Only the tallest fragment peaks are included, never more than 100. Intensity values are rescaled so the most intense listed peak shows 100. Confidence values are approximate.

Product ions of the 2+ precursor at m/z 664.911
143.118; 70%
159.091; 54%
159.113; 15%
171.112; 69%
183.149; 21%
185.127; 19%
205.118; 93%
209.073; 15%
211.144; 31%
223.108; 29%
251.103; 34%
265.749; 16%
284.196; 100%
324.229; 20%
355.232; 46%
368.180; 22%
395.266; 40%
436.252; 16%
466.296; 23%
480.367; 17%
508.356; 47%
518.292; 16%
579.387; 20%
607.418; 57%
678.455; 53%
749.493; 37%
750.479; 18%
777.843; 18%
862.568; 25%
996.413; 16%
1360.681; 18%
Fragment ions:
m/z 205.118: y2
m/z 368.180: y3
m/z 171.112: b2
m/z 284.196: b3
m/z 355.232: b4
m/z 678.455: b7
m/z 749.493: b8
m/z 862.568: b9
m/z 143.118: a2
m/z 183.149: internal-PL-CO
m/z 185.127: internal-LA
m/z 211.144: internal-PL
m/z 223.108: internal-YS-CO
m/z 251.103: internal-YS
m/z 324.229: internal-PLI
m/z 395.266: internal-LAPL
m/z 607.418: internal-PLIALV
ID: AVLAPLIALVYSV
Match confidence: 0.99
Chemical formula: C65H109N13O16 | Share of listed intensity explained: 71% | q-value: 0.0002 | Protein: Thioredoxin-related transmembrane protein 2 (Tmx2, G3HRH4) | Species: Cricetulus griseus | Residues the ladder does not order: A1-V2, P5-I7, S12-V13

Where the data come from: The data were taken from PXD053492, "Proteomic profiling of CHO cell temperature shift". Source organism: Cricetulus griseus. Recorded for this sample: strain: CHO-K1 (monoclonal antibody producing); material: cells; medium: SFM-II; treatment: temperature shift to 31 °C. The proteins were cleaved with trypsin. The fragmentation method was HCD, and the measurements were made on Orbitrap Eclipse.